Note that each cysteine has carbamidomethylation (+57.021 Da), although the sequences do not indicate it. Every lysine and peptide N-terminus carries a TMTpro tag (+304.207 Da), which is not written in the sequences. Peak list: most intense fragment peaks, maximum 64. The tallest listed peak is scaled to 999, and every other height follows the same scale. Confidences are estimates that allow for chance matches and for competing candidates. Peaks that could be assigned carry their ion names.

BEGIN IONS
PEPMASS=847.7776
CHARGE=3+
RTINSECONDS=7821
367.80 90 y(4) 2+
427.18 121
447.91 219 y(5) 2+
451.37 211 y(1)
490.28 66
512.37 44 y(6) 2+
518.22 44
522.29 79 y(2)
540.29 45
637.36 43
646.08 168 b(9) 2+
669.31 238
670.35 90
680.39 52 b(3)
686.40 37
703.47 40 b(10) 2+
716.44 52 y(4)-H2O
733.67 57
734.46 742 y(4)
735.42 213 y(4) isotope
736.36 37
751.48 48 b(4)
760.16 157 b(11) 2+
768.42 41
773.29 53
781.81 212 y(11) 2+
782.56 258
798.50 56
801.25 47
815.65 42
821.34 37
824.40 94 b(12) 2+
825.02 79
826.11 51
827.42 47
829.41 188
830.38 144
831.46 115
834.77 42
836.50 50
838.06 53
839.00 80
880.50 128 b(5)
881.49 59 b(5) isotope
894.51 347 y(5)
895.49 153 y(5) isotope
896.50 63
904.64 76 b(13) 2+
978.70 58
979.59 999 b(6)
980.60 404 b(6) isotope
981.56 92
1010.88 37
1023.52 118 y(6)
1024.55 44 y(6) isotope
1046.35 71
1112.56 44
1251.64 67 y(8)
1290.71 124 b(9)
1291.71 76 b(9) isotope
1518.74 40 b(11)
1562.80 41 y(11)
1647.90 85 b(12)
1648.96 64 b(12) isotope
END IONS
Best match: FVEAEVPDVDLECPDAK (very high, 99%)
Modifications: only the fixed ones | Calculated mass: 2540.2966 Da | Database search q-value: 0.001 | Precursor neutral mass: 2540.311 Da | Specificity: one end was not made by the enzyme | Order taken from the database: F1-E3, P7-V9, P14-D15

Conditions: The sample derives from Homo sapiens. Experimental condition: strain: HEK293A; material: cells; extract: streptavidin pulldown of biotinylated proteins; multiplexed conditions: Galphaq(Q209L)-TurboID, Galphaq(wild type)-TurboID, TurboID-CaaX control. Peptides were generated by digestion with trypsin. The spectra come from Orbitrap Fusion, and fragmentation was by CID. Expect fragment mass errors of up to 0.5 m/z.